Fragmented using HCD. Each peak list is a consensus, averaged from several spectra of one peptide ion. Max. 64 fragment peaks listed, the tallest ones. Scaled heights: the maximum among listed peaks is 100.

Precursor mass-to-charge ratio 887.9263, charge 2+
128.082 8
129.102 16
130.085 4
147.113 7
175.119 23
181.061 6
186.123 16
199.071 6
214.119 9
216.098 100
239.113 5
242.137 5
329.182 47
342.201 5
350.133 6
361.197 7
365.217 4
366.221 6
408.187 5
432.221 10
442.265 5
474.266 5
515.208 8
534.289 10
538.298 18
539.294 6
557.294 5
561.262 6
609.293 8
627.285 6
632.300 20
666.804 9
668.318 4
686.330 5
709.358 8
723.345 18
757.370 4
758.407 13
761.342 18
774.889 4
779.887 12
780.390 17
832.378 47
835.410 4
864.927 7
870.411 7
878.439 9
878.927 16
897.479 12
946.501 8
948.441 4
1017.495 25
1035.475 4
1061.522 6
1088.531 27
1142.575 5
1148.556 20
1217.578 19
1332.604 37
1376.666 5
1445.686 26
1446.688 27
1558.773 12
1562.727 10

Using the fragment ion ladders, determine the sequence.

Given a precursor m/z of 887.9263 and a charge of 2+, the neutral mass equals 1773.838 Da.

Stepping through the y ions from the C-terminus, beginning from water plus a proton (19.018):
y1 175.119: +156.101 = R
y3 432.221: +257.102 = a mass that would fit A + W, or E + Q
y4 561.262: +129.041 = E
y5 632.300: +71.038 = A
y6 761.342: +129.042 = E
y7 832.378: +71.036 = A
MH+ minus the last y ion: 942.47 = a gap, left open

The b series is read from the N-terminus and starts from a proton (1.007):
b2 216.098: +215.091 = a mass that would fit N + T, or Q + S
b3 329.182: +113.084 = L/I
b4 442.265: +113.083 = L/I
b5 557.294: +115.029 = D
b6 686.330: +129.036 = E
b7 757.370: +71.040 = A

From b 757.370, y 832.378 and the neutral mass: 186.10 = a mass that would fit S + V

From these steps alone: {215.091}LLDEA{186.10}AEAE{257.102}R. I and L are not distinguished.

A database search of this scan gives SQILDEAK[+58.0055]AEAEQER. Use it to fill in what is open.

The gap of 215.091 is SQ, calculated 215.091.
The gap of 186.10 is K[+58.0055], calculated 186.100.
The gap of 257.102 is QE, calculated 257.101.
Its calculated mass is 1773.838 Da, and the precursor gives 1773.838.

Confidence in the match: almost certain
Matched peaks:
mz,ion
175.119,y1
199.071,b2-NH3
216.098,b2
329.182,b3
342.201,ILD internal
432.221,y3
442.265,b4
557.294,b5
561.262,y4
632.300,y5
668.318,b6-H2O
686.330,b6
757.370,b7
761.342,y6
832.378,y7
835.410,y14-H2O(2+)
878.927,p-H2O(2+)